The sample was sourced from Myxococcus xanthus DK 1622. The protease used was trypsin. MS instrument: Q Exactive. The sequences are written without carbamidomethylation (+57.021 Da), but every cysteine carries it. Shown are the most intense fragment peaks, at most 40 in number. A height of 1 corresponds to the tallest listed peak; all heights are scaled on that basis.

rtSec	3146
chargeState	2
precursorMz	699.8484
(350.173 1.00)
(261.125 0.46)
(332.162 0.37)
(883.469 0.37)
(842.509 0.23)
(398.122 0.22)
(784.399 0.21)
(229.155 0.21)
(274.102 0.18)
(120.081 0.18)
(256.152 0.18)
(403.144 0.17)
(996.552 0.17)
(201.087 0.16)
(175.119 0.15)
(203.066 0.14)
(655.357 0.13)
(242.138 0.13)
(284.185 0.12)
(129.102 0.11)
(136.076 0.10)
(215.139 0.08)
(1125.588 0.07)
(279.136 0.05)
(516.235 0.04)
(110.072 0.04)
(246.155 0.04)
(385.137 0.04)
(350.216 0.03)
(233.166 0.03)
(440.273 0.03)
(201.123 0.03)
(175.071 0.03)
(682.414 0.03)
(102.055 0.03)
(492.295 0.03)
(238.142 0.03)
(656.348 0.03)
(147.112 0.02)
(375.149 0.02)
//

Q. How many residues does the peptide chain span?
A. Length: 12 residues.

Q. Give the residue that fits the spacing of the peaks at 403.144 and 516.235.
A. The distance between the peaks is 113.091, which fits the residue mass of leucine or isoleucine (L/I), 113.084.

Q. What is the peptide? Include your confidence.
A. SDAEIVEYFVAR
Est. probability: 0.99

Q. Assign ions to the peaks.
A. immonium E (102.06), immonium F (120.08), immonium Y (136.08), a2 (175.07), y1 (175.12), b2 (203.07), y2 (246.16), b3 (274.10), a4 (375.15), b4-H2O (385.14), b4 (403.14), y4 (492.30), b5 (516.24), y5 (655.36), y6 (784.40), y7 (883.47), y8 (996.55), y9 (1125.59)

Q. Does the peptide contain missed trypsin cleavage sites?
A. Zero.

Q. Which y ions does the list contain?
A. y1, y2, y4, y5, y6, y7, y8 and y9.

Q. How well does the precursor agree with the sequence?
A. A theoretical m/z of 699.8486 puts the error at -0.3 ppm.

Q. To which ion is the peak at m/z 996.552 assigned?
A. It is y8 at m/z 996.552: the last 8 residues (IVEYFVAR), charge 1+.